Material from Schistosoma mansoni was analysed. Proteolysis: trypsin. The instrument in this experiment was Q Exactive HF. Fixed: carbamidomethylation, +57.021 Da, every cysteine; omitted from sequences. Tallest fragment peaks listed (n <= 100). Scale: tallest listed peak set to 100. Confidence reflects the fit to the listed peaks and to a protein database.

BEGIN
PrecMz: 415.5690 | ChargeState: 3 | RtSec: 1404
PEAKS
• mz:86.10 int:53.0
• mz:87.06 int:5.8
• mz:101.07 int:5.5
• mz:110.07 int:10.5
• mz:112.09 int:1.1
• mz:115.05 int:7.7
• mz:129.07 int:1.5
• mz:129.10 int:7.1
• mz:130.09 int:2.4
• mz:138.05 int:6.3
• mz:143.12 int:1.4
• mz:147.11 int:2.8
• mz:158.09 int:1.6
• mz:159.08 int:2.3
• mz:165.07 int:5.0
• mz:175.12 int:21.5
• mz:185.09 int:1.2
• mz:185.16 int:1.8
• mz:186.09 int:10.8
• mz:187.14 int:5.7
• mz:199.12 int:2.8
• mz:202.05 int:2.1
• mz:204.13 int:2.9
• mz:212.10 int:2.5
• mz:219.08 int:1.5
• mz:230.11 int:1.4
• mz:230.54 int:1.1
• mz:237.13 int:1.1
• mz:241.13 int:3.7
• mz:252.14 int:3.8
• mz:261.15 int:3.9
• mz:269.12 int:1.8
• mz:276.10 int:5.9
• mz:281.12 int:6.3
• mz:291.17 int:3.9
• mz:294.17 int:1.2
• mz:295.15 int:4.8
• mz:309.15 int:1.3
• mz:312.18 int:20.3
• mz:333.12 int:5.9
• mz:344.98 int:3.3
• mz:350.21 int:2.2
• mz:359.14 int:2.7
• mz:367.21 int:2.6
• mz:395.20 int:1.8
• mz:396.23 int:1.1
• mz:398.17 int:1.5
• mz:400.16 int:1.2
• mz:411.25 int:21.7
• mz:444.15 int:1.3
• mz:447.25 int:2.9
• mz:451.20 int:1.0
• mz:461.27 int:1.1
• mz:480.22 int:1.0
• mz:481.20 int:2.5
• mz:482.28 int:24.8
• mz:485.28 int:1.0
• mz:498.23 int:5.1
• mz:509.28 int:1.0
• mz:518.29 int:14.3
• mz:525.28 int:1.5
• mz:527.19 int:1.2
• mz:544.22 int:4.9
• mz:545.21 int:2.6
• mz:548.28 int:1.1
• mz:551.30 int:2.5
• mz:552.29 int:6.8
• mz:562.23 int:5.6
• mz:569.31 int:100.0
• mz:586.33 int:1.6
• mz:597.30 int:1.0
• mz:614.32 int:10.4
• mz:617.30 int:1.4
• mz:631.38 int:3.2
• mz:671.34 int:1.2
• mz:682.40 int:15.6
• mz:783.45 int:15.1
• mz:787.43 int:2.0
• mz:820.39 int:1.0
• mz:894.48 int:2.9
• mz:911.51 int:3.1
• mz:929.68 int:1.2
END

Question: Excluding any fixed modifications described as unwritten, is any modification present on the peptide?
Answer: Nope.

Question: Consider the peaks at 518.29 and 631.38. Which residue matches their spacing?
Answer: Spacing 113.09 -> leucine or isoleucine (L/I), residue mass 113.08.

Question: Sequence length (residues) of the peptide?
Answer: Its length is 12 residues.

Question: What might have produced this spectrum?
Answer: RKEAEIGGLSGK
Probability: 0.99

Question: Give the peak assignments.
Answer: immonium L/I 86.10; immonium R-NH3 112.09; y1-H2O 129.10; y1-NH3 130.09; y1 147.11; b3-NH3 2+ 199.12; y2 204.13; y3 291.17; b3-H2O 396.23; y5 461.27; b4 485.28; y6 518.29; a5 586.33; b5-NH3 597.30; b5 614.32; y7 631.38
Likely co-fragmented peptide: GGAM(ox)QTISAVHR, 3+, precursor 415.21. Ions: b2 115.05; y1 175.12; b3 186.09; y2 312.18; b4 333.12; y3 411.25; y4 482.28; b6 562.23; y5 569.31; y6 682.40; y7 783.45; y8 911.51